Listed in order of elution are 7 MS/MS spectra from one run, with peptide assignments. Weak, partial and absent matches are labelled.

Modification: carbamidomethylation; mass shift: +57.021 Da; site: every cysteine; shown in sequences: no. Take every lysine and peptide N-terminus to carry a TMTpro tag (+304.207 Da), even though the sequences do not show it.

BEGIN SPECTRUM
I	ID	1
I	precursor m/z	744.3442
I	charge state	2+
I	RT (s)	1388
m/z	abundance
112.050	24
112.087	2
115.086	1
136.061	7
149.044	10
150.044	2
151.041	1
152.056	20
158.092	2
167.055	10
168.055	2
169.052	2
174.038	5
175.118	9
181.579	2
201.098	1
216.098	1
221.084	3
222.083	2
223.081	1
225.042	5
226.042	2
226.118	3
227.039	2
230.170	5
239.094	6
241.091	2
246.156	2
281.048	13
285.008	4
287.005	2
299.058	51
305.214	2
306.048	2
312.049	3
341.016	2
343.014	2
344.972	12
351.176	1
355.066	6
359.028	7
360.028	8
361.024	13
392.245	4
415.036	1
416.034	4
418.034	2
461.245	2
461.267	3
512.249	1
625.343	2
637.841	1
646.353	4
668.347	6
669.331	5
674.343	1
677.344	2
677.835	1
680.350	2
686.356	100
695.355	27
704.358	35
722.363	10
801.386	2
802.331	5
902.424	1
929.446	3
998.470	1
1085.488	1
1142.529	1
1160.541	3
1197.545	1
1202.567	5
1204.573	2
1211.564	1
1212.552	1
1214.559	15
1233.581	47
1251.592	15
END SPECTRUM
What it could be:
- SS(+79.97)QDPQSQAR (95%)
Intensity explained: 36% | Protein: LEK1 (Cenpf, Q155P7) | Taxon: Mus musculus | Measured neutral mass: 1486.674 Da
Labelled peaks:
| m/z | ion |
|---|---|
| 175.118 | y1+ +R |
| 246.156 | y2+ +A |
| 461.245 | y4+ +SQ |
| 686.356 | y6+ +PQ |
| 801.386 | y7+ +D |
| 929.446 | y8+ +Q |
| 392.245 | b1+ +S |
| 802.331 | b4+ +S(+79.97)QD |
| 158.092 | y1-NH3+ |
| 668.347 | y6-H2O+ |
| 669.331 | y6-NH3+ |
| 998.470 | y9-H3PO4+ |
| 461.267 | b2-H3PO4+ |
| 704.358 | b4-H3PO4+ |
| 695.355 | p-H3PO4++ |
| 512.249 | PQSQA internal |
| 112.087 | imm. R-NH3 |
| 305.214 | whole tag |

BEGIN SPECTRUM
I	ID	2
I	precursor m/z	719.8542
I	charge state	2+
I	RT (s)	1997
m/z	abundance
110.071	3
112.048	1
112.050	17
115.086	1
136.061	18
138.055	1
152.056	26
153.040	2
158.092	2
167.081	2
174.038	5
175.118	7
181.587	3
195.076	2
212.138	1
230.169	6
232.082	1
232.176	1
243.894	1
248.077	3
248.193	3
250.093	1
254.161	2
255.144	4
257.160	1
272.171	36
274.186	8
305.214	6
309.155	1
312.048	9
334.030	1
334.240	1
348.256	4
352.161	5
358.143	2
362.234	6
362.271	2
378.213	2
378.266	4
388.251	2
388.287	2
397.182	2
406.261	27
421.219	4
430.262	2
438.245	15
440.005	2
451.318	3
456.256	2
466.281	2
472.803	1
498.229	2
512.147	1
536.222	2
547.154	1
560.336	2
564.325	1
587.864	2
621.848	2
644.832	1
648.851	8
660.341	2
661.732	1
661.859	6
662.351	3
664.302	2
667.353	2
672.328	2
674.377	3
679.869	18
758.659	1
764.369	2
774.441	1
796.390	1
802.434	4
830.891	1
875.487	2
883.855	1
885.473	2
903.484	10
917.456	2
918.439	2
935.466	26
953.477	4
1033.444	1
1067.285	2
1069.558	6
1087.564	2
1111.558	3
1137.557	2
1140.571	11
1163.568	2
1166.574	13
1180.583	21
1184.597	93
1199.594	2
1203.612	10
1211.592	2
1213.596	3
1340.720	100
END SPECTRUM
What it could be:
- TPGNQTPS(+79.97)PR (99%)
Intensity explained: 25% | Protein: Probable ATP-dependent RNA helicase DDX20 (Ddx20, Q9JJY4) | Taxon: Mus musculus | Measured neutral mass: 1437.694 Da
Labelled peaks:
| m/z | ion |
|---|---|
| 175.118 | y1+ +R |
| 272.171 | y2+ +P |
| 536.222 | y4+ +PS(+79.97) |
| 1033.444 | y9+ |
| 406.261 | b1+ +T |
| 560.336 | b3+ +PG |
| 674.377 | b4+ +N |
| 802.434 | b5+ +Q |
| 903.484 | b6+ +T |
| 158.092 | y1-NH3+ |
| 254.161 | y2-H2O+ |
| 255.144 | y2-NH3+ |
| 438.245 | y4-H3PO4+ |
| 667.353 | y6-H3PO4+ |
| 935.466 | y9-H3PO4+ |
| 885.473 | b6-H2O+ |
| 1069.558 | b8-H3PO4+ |
| 378.266 | a1+ |
| 774.441 | a5+ |
| 875.487 | a6+ |
| 397.182 | PGNQ internal |
| 498.229 | PGNQT internal |
| 305.214 | whole tag |

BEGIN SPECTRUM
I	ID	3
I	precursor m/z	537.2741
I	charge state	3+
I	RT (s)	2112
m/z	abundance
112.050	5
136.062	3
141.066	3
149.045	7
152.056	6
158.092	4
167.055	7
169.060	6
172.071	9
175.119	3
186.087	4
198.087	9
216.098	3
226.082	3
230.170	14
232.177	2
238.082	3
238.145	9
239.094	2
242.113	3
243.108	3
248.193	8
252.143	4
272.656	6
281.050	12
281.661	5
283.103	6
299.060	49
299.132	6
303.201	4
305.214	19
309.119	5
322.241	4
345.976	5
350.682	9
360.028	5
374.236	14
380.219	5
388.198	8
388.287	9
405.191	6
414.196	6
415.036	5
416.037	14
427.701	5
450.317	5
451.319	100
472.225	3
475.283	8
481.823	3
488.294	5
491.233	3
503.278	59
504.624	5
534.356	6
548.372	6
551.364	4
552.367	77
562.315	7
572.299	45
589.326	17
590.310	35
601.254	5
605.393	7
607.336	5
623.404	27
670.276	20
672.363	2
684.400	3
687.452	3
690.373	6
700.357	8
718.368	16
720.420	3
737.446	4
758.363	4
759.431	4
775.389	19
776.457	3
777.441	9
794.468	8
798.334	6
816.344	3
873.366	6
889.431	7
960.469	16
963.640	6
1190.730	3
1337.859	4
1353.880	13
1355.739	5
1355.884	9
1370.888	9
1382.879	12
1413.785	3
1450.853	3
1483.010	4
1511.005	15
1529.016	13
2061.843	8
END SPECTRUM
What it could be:
- S(+79.97)ESQGNATK (99%)
Intensity explained: 48% | Protein: Sister chromatid cohesion protein PDS5 homolog A (Pds5a, Q6A026) | Taxon: Mus musculus | Measured neutral mass: 1608.800 Da
Labelled peaks:
| m/z | ion |
|---|---|
| 451.319 | y1+ +K |
| 552.367 | y2+ +T |
| 623.404 | y3+ +A |
| 737.446 | y4+ +N |
| 794.468 | y5+ +G |
| 601.254 | b2+ +S(+79.97)E |
| 816.344 | b4+ +SQ |
| 873.366 | b5+ +G |
| 534.356 | y2-H2O+ |
| 605.393 | y3-H2O+ |
| 303.201 | y3-H2O++ |
| 720.420 | y4-NH3+ |
| 776.457 | y5-H2O+ |
| 777.441 | y5-NH3+ |
| 503.278 | b2-H3PO4+ |
| 590.310 | b3-H3PO4+ |
| 670.276 | b3-H2O+ |
| 718.368 | b4-H3PO4+ |
| 798.334 | b4-H2O+ |
| 775.389 | b5-H3PO4+ |
| 889.431 | b6-H3PO4+ |
| 960.469 | b7-H3PO4+ |
| 158.092 | QG-CO internal |
| 172.071 | GN internal |
| 186.087 | QG internal |
| 198.087 | SQ-H2O internal |
| 216.098 | SQ internal |
| 243.108 | GNA internal |
| 305.214 | whole tag |

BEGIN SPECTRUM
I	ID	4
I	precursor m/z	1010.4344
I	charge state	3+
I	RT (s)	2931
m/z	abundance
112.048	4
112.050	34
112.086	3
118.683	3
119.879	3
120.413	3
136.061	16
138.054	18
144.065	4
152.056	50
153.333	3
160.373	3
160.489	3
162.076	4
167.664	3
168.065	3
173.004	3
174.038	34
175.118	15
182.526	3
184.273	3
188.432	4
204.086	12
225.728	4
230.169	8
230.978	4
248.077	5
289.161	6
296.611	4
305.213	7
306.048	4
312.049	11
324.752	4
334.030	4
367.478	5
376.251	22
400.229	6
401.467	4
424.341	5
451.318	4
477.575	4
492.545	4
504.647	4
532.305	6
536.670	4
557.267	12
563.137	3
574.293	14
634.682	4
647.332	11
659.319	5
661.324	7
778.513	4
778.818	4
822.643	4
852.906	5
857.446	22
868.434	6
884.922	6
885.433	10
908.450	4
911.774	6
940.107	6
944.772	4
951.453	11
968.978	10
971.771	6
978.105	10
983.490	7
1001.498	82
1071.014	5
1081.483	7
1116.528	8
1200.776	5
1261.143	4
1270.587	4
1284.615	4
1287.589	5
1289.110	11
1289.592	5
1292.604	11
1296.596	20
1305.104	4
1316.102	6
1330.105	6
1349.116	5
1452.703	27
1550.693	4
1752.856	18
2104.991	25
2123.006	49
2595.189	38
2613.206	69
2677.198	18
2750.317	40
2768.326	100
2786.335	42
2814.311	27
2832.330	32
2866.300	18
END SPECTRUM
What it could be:
- ASS(+79.97)DGEGTM(+15.99)SRPAS(+79.97)VDGSPVSPSTNR (65%)
- AS(+79.97)SDGEGTM(+15.99)SRPAS(+79.97)VDGSPVSPSTNR (15%)
- ASSDGEGT(+79.97)M(+15.99)SRPAS(+79.97)VDGSPVSPSTNR (5%)
Protein: Insulin receptor substrate 1 (Irs1, P35569) | Taxon: Mus musculus | Measured neutral mass: 3028.281 Da
Labelled peaks for the first candidate:
| m/z | ion |
|---|---|
| 175.118 | y1+ +R |
| 289.161 | y2+ +N |
| 574.293 | y5+ +PST |
| 661.324 | y6+ +S |
| 857.446 | y8+ +PV |
| 1001.498 | y10+ +GS |
| 1116.528 | y11+ +D |
| 1550.693 | y15+ |
| 376.251 | b1+ +A |
| 557.267 | y5-NH3+ |
| 983.490 | y10-H2O+ |
| 1284.615 | y13-H3PO4+ |
| 1452.703 | y15-H3PO4+ |
| 532.305 | b3-H3PO4+ |
| 647.332 | b4-H3PO4+ |
| 112.086 | imm. R-NH3 |
| 305.213 | whole tag |

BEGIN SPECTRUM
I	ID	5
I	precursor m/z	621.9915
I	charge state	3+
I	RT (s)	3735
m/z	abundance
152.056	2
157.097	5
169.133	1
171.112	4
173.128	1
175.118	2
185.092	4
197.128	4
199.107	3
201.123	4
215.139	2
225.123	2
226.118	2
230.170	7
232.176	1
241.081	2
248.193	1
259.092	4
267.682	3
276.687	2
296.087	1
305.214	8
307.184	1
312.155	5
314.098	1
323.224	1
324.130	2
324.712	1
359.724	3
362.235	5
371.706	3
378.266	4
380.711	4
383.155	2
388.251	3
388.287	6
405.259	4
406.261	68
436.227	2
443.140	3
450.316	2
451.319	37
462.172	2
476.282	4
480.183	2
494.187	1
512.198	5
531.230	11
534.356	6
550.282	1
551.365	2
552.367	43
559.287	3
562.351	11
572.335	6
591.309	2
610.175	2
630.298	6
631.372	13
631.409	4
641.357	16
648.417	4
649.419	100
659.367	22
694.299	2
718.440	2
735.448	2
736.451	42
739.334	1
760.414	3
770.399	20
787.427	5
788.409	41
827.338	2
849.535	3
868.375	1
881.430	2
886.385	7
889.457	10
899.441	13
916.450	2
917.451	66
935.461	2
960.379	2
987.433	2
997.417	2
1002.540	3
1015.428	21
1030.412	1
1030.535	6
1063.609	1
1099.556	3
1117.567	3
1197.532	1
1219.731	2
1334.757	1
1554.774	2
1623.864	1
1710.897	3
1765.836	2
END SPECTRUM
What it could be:
- TPS(+79.97)SEEISPTK (80%)
- TPSS(+79.97)EEISPTK (15%)
Protein: RalA-binding protein 1 (Ralbp1, Q62172) | Taxon: Mus musculus | Measured neutral mass: 1862.953 Da
Labelled peaks for the first candidate:
| m/z | ion |
|---|---|
| 451.319 | y1+ +K |
| 552.367 | y2+ +T |
| 276.687 | y2++ |
| 649.419 | y3+ +P |
| 736.451 | y4+ +S |
| 849.535 | y5+ +I |
| 406.261 | b1+ +T |
| 886.385 | b5+ |
| 1015.428 | b6+ +E |
| 534.356 | y2-H2O+ |
| 267.682 | y2-H2O++ |
| 631.409 | y3-H2O+ |
| 718.440 | y4-H2O+ |
| 359.724 | y4-H2O++ |
| 572.335 | b3-H3PO4+ |
| 659.367 | b4-H3PO4+ |
| 739.334 | b4-H2O+ |
| 788.409 | b5-H3PO4+ |
| 868.375 | b5-H2O+ |
| 917.451 | b6-H3PO4+ |
| 997.417 | b6-H2O+ |
| 1030.535 | b7-H3PO4+ |
| 1117.567 | b8-H3PO4+ |
| 1197.532 | b8-H2O+ |
| 378.266 | a1+ |
| 987.433 | a6+ |
| 157.097 | SP-CO internal |
| 171.112 | PT-CO internal |
| 173.128 | IS-CO internal |
| 185.092 | SP internal |
| 199.107 | PT internal |
| 201.123 | IS internal |
| 241.081 | EE-H2O internal |
| 259.092 | EE internal |
| 610.175 | PS(+79.97)SEE internal |
| 305.214 | whole tag |

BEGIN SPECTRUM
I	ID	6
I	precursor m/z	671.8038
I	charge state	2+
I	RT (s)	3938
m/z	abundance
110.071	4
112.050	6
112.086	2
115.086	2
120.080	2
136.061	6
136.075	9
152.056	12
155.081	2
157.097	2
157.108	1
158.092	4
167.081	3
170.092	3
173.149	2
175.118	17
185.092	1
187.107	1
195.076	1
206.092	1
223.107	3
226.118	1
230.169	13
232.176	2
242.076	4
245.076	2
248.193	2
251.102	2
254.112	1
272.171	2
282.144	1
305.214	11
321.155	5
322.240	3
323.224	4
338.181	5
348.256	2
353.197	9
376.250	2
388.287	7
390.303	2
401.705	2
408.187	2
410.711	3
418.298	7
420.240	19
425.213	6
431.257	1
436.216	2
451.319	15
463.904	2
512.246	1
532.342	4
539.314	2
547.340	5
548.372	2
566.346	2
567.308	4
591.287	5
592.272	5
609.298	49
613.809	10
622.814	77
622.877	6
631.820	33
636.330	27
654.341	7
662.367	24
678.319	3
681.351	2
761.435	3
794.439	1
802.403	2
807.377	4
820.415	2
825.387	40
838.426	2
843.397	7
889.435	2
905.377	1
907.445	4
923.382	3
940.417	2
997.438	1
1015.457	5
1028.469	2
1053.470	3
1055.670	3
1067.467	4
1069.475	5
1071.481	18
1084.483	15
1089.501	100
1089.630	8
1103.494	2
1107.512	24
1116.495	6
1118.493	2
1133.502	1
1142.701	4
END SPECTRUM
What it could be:
- DFS(+79.97)PSSYR (99%)
Intensity explained: 39% | Protein: Transcription factor HIVEP2 (Hivep2, Q3UHF7) | Taxon: Mus musculus | Measured neutral mass: 1341.593 Da
Labelled peaks:
| m/z | ion |
|---|---|
| 175.118 | y1+ +R |
| 338.181 | y2+ +Y |
| 425.213 | y3+ +S |
| 512.246 | y4+ +S |
| 609.298 | y5+ +P |
| 420.240 | b1+ +D |
| 567.308 | b2+ +F |
| 157.108 | y1-H2O+ |
| 158.092 | y1-NH3+ |
| 321.155 | y2-NH3+ |
| 408.187 | y3-NH3+ |
| 591.287 | y5-H2O+ |
| 592.272 | y5-NH3+ |
| 678.319 | y6-H3PO4+ |
| 825.387 | y7-H3PO4+ |
| 636.330 | b3-H3PO4+ |
| 820.415 | b5-H3PO4+ |
| 907.445 | b6-H3PO4+ |
| 539.314 | a2+ |
| 622.814 | p-H3PO4++ |
| 112.086 | imm. R-NH3 |
| 120.080 | imm. F |
| 136.075 | imm. Y |
| 305.214 | whole tag |

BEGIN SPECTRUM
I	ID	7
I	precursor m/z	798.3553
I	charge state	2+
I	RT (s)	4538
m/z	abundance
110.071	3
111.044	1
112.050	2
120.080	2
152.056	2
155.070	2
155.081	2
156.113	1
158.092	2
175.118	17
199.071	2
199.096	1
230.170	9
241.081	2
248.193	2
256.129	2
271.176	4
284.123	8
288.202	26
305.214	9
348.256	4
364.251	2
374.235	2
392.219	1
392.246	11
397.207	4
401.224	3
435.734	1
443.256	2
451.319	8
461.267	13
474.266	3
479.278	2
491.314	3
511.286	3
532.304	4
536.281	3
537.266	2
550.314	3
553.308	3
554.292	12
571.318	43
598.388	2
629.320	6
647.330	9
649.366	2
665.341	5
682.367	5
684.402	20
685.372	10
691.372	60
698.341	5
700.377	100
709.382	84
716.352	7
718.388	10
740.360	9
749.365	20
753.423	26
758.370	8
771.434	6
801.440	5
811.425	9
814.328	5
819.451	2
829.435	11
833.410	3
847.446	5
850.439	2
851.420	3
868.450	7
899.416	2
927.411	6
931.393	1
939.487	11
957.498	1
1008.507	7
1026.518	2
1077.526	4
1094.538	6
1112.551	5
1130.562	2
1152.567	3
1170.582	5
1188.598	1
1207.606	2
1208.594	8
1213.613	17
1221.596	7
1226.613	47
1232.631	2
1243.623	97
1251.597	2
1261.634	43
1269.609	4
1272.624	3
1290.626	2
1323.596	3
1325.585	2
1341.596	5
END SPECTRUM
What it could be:
- SS(+79.97)ADS(+79.97)LPGELR (60%)
- S(+79.97)SADS(+79.97)LPGELR (40%)
Protein: Nuclear receptor coactivator 5 (Ncoa5, B7ZC24) | Taxon: Mus musculus | Measured neutral mass: 1594.696 Da
Labelled peaks for the first candidate:
| m/z | ion |
|---|---|
| 175.118 | y1+ +R |
| 288.202 | y2+ +L |
| 474.266 | y4+ +GE |
| 571.318 | y5+ +P |
| 684.402 | y6+ +L |
| 392.246 | b1+ +S |
| 158.092 | y1-NH3+ |
| 271.176 | y2-NH3+ |
| 553.308 | y5-H2O+ |
| 554.292 | y5-NH3+ |
| 753.423 | y7-H3PO4+ |
| 868.450 | y8-H3PO4+ |
| 939.487 | y9-H3PO4+ |
| 461.267 | b2-H3PO4+ |
| 532.304 | b3-H3PO4+ |
| 647.330 | b4-H3PO4+ |
| 814.328 | b5-H3PO4+ |
| 927.411 | b6-H3PO4+ |
| 364.251 | a1+ |
| 749.365 | p-H3PO4++ |
| 284.123 | PGE internal |
| 397.207 | LPGE internal |
| 305.214 | whole tag |

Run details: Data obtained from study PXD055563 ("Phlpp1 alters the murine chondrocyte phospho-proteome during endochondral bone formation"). Taxon: Mus musculus. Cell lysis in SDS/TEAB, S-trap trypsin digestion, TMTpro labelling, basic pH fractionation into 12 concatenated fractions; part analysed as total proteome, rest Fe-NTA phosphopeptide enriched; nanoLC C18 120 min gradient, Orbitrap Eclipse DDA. Protease for the digest: trypsin.